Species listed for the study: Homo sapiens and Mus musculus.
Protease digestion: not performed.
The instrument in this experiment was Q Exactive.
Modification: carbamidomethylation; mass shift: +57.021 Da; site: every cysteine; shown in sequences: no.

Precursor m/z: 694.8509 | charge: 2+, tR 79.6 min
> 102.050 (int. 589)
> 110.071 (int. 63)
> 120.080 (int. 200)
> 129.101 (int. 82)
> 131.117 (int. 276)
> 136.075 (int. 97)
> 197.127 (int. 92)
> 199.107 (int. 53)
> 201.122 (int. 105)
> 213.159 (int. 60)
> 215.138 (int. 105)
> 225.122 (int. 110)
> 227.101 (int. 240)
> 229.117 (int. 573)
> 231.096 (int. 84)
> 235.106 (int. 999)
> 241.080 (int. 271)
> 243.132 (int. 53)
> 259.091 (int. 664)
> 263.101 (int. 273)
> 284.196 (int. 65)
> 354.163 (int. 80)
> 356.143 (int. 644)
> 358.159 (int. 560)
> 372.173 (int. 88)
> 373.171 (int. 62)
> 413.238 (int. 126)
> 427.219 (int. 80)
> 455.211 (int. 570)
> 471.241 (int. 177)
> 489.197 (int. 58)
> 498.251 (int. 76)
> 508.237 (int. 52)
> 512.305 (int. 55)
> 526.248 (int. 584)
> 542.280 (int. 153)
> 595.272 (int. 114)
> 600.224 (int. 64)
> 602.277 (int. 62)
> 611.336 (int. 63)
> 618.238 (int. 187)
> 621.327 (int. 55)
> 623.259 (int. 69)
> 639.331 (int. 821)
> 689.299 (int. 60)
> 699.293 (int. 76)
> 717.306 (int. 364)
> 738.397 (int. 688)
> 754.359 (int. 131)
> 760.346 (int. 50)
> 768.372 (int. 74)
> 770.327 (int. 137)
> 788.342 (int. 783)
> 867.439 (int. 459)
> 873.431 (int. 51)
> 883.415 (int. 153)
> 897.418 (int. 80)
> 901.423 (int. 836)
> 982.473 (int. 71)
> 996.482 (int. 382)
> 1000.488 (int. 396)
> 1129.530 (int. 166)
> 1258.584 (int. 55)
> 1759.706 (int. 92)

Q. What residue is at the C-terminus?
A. Leucine or isoleucine (L/I).

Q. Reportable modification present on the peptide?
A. The answer is yes: amidation on the C-terminus.

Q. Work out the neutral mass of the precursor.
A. The neutral mass is 1387.687 Da, from (m/z − 1.00728) × 2.

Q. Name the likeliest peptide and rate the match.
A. DFPEEVAIVEEL-[Amidated], 99%

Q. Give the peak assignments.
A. 235.106: a2; 901.423: b8; 639.331: internal PEEVAI; 788.342: b7; 356.143: internal PEE; 526.248: internal PEEVA; 455.211: internal PEEV; 358.159: internal EEV; 1000.488: b9; 717.306: b6; 131.117: y1; 263.101: b2; 120.080: immonium F; 618.238: b5; 471.241: internal IVEE; 1129.530: b10; 883.415: b8-H2O; 770.327: b7-H2O; 413.238: internal EVAI; 699.293: b6-H2O; 982.473: b9-H2O; 284.196: internal VAI; 600.224: b5-H2O; 489.197: b4; 1258.584: b11; 873.431: a8; 760.346: a7

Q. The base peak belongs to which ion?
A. The ion a2 accounts for m/z 235.106: the first 2 residues (DF), charge 1+, minus CO.

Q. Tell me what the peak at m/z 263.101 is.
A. m/z 263.101 is b2: the first 2 residues (DF), charge 1+.